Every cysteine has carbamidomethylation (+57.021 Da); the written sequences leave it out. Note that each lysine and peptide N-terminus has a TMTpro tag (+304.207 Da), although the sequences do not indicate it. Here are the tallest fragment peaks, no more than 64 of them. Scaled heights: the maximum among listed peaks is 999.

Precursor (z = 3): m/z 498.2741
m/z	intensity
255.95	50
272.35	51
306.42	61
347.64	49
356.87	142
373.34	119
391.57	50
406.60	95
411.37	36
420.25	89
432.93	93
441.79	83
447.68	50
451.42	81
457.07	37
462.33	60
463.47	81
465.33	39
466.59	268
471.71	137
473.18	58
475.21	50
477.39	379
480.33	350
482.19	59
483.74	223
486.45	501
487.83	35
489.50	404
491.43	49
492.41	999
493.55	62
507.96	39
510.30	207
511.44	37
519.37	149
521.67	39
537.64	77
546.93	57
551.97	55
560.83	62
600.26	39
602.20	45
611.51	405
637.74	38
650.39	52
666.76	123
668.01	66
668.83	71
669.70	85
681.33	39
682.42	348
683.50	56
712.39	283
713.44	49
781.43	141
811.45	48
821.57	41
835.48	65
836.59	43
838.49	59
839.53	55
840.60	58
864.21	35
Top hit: DVYVTTHTPR
Posterior probability: 99%
Elemental formula: C60[13C]7H106N16[15N]2O20 | Calculated mass: 1491.8006 Da | Mass error: -0.1 ppm | Matched intensity: 33% | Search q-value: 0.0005 | From protein: E3 ubiquitin-protein ligase RNF4 (RNF4, P78317) | Organism: Homo sapiens | Order not fixed by the main ion series: P9-R10
What each peak is: [(272.35, "y_2"), (356.87, "y_6^2"), (373.34, "y_3"), (406.60, "y_7^2"), (420.25, "b_1"), (432.93, "b_5-H2O^2"), (441.79, "b_5^2"), (487.83, "y_8^2"), (491.43, "a_2"), (510.30, "y_4"), (511.44, "y_4 iso1"), (519.37, "b_2"), (560.83, "b_7^2"), (611.51, "b_8^2"), (682.42, "b_3"), (683.50, "b_3 iso1"), (712.39, "y_6"), (713.44, "y_6 iso1"), (781.43, "b_4"), (811.45, "y_7")]

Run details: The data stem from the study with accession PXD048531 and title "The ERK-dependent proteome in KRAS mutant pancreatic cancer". The sample under study is from Homo sapiens. Conditions of this sample: material: cultured cells; health: pancreatic ductal adenocarcinoma (KRAS mutant); extract: total peptides (global proteome); multiplexed conditions: SCH772984 1 uM vs vehicle (DMSO), 1 h and 24 h; fraction: 15. Digestion of the proteins employed trypsin. Acquired on Orbitrap Fusion Lumos with CID. Expect fragment mass errors of up to 0.5 m/z.